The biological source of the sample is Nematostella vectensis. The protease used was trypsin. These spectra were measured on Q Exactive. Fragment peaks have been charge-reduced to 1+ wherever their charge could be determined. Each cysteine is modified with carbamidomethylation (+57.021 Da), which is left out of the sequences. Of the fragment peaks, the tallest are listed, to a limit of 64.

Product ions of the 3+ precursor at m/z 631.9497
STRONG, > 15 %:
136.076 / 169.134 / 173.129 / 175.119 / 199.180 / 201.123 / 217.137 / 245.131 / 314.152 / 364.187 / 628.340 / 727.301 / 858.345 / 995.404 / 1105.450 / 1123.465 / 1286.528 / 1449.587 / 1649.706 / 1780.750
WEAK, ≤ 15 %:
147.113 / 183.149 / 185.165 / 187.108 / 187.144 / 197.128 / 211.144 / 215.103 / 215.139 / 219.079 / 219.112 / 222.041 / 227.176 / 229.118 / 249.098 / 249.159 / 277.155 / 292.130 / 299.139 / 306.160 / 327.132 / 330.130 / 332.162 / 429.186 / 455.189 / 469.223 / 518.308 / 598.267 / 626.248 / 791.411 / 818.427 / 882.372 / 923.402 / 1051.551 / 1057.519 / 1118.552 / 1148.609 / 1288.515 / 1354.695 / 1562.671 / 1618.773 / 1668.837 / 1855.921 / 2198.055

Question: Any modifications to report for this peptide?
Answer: No, none to report.

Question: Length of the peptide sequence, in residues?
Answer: Its length is 14 residues.

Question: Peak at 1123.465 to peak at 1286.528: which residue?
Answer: A residue mass of 163.063, that of tyrosine (Y), matches the observed gap of 163.063.

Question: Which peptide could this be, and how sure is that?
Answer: IMSLYYQHMEEYMR (prob. 0.99)

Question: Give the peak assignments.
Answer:
- 136.076: immonium Y
- 173.129: SL-CO internal
- 175.119: y1
- 201.123: SL internal
- 217.137: a2
- 219.079: MS internal
- 245.131: b2
- 249.159: LY-CO internal
- 277.155: LY internal
- 292.130: YQ internal
- 299.139: YY-CO internal
- 306.160: y2
- 314.152: b3-H2O
- 327.132: YY internal
- 332.162: b3
- 364.187: SLY internal
- 429.186: YQH internal
- 455.189: YYQ internal
- 469.223: y3
- 598.267: y4
- 727.301: y5
- 858.345: y6
- 882.372: y13-NH3^2
- 995.404: y7
- 1105.450: y8-H2O
- 1123.465: y8
- 1286.528: y9
- 1449.587: y10
- 1562.671: y11
- 1649.706: y12
- 1780.750: y13

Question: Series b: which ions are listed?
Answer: b2 and b3.

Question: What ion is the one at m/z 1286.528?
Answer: For m/z 1286.528, the assignment is y9: the last 9 residues (YQHMEEYMR), charge 1+.

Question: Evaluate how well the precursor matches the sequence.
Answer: That is an error of +0.7 ppm, since the calculated m/z is 631.9493.